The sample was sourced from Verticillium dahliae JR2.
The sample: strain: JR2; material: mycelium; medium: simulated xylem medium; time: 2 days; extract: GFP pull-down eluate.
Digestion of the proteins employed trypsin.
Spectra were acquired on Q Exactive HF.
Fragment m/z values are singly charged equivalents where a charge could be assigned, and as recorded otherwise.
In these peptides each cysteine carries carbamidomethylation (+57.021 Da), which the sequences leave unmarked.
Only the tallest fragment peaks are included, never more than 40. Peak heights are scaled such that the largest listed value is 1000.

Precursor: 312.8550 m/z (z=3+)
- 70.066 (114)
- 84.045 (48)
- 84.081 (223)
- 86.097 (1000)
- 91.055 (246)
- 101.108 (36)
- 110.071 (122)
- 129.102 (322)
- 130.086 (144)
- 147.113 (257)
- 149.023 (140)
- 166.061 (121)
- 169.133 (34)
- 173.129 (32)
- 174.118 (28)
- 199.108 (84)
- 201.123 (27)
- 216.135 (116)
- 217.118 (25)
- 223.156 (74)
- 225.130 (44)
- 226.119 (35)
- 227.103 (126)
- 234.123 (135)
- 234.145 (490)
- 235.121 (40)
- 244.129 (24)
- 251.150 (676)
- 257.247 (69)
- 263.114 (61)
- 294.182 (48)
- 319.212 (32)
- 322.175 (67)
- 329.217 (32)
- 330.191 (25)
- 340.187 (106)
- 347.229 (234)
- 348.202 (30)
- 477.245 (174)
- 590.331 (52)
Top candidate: LHPELLSK (prob. 0.99)
Formula: C43H73N11O12 | Bonds covered: 6 of 7 | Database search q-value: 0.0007 | Taxon: Verticillium dahliae | Residues whose order the peaks leave open: L1-H2
Fragment ions: 86.097 imm L/I | 251.150 b2 | 234.145 y2 | 129.102 y1-H2O | 147.113 y1 | 347.229 y3 | 84.081 imm K-NH3 | 477.245 b4 | 130.086 y1-NH3 | 227.103 int(PE) | 110.071 imm H | 216.135 y2-H2O | 70.066 imm P | 340.187 int(PEL) | 199.108 int(PE-CO) | 223.156 a2 | 322.175 int(PEL-H2O) | 590.331 b5 | 84.045 imm E-H2O | 235.121 int(HP) | 101.108 imm K | 173.129 int(LS-CO) | 329.217 y3-H2O | 348.202 b3 | 174.118 y3++ | 201.123 int(LS) | 330.191 b3-H2O | 217.118 y2-NH3